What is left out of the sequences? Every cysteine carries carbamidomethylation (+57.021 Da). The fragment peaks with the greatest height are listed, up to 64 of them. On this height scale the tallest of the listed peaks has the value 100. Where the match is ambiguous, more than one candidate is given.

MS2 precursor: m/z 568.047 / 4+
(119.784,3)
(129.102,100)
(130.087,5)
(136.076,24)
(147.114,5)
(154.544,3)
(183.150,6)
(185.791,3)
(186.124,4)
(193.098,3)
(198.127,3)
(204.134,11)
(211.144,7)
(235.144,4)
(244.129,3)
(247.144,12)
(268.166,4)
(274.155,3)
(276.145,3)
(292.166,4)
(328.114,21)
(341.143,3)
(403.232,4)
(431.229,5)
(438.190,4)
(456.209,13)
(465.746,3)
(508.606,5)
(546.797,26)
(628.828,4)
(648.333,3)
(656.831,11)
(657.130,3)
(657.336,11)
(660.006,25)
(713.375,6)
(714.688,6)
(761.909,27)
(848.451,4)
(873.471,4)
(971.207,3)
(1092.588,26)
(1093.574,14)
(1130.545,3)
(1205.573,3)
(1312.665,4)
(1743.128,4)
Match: KYPDDKPLGYPFDRPIYGK [0.90]
Modified residues: none
Molecular formula: C108H157N25O29
Calculated monoisotopic mass: 2268.1579 Da
Bonds covered: 8 of 18
Observed mass: 2268.159 Da
Order taken from the database: K1-Y2, P3-K6, G9-Y10, P11-F12, D13-Y17
Identified fragments:
(119.784,3) <n/a>
(129.102,100) <y_1-H2O>
(130.087,5) <y_1-NH3>
(136.076,24) <immonium Y>
(147.114,5) <y_1>
(154.544,3) <n/a>
(183.150,6) <internal PL-CO>
(185.791,3) <n/a>
(186.124,4) <y_2-H2O>
(193.098,3) <n/a>
(198.127,3) <n/a>
(204.134,11) <y_2>
(211.144,7) <internal PL>
(235.144,4) <n/a>
(244.129,3) <internal DK>
(247.144,12) <n/a>
(268.166,4) <internal PLG>
(274.155,3) <b_2-H2O>
(276.145,3) <n/a>
(292.166,4) <b_2>
(328.114,21) <internal PDD>
(341.143,3) <n/a>
(403.232,4) <n/a>
(431.229,5) <internal PLGY>
(438.190,4) <n/a>
(456.209,13) <internal PDDK>
(465.746,3) <n/a>
(508.606,5) <n/a>
(546.797,26) <y_9++>
(628.828,4) <b_11-H2O++>
(648.333,3) <y_11-NH3++>
(656.831,11) <y_11++>
(657.130,3) <n/a>
(657.336,11) <y_11++ isotope>
(660.006,25) <y_17+++>
(713.375,6) <y_12++>
(714.688,6) <n/a>
(761.909,27) <y_13++>
(848.451,4) <y_7>
(873.471,4) <n/a>
(971.207,3) <n/a>
(1092.588,26) <y_9>
(1093.574,14) <n/a>
(1130.545,3) <n/a>
(1205.573,3) <n/a>
(1312.665,4) <y_11>
(1743.128,4) <n/a>

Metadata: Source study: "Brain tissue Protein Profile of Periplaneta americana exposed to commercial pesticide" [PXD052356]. The sample is from Periplaneta americana. The proteins were cleaved with trypsin. The mass spectrometer used was Q Exactive, with HCD as the fragmentation method.